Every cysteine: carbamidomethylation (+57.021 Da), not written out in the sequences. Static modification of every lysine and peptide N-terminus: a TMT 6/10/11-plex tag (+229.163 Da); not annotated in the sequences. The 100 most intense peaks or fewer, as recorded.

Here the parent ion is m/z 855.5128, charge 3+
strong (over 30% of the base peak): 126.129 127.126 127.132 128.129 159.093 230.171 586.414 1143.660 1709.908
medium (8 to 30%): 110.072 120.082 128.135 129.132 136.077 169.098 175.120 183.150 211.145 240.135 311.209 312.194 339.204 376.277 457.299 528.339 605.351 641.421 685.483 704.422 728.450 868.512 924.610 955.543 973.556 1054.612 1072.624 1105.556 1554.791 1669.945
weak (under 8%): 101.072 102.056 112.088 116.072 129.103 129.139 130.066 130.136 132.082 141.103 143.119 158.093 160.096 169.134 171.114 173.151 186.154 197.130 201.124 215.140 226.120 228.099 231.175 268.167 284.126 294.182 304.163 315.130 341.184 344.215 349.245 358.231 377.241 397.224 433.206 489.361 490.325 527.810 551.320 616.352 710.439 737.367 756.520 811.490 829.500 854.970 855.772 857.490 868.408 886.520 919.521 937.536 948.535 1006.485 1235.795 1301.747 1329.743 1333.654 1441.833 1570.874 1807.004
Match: NIALSTGSVAWPLTPAAVPLK
Assignment confidence: confident
Formula: C114[13C]8H200N26[15N]2O31 | Theoretical neutral mass: 2563.5143 Da | Precursor error: +0.9 ppm | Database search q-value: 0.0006 | From protein: Conserved hypothetical membrane protein (H16_B2071, Q0JZH1) | Protein positions: 706-726
Assigned peaks: {"127.126": "tag reporter", "586.414": "y3", "127.132": "tag reporter", "126.129": "tag reporter", "159.093": "imm W", "230.171": "whole tag", "1143.660": "b10", "128.129": "tag reporter", "924.610": "y7", "376.277": "y1", "973.556": "b8", "955.543": "b8-18", "641.421": "b4", "240.135": "internal PAA", "211.145": "internal PL", "183.150": "internal PL-28", "528.339": "b3", "728.450": "b5", "312.194": "internal PLT", "169.098": "internal PA", "685.483": "y4", "129.132": "tag reporter", "1072.624": "b9", "457.299": "b2", "128.135": "tag reporter", "339.204": "internal PAAV", "1235.795": "y10", "344.215": "b1", "811.490": "b6-18", "886.520": "b7", "756.520": "y5", "129.139": "tag reporter", "1329.743": "b11", "215.140": "internal LT", "160.096": "imm W+i", "489.361": "y2", "829.500": "b6", "141.103": "internal PA-28", "341.184": "internal TPAA", "231.175": "whole tag+i", "710.439": "b5-18", "294.182": "internal PLT-18", "169.134": "internal VP-28", "171.114": "internal VA", "268.167": "internal AVP", "143.119": "internal VA-28", "551.320": "internal PLTPAA", "1301.747": "a11", "130.136": "tag reporter", "201.124": "internal LS", "397.224": "internal WPL", "197.130": "internal VP"}

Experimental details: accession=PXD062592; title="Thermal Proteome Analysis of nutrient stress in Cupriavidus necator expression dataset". Sample species: Cupriavidus necator H16. The sample: strain: H16; material: cells. Peptides were generated by digestion with trypsin. MS/MS acquired on Q Exactive. Fragments with a clear isotope pattern were recalculated as singly charged ions.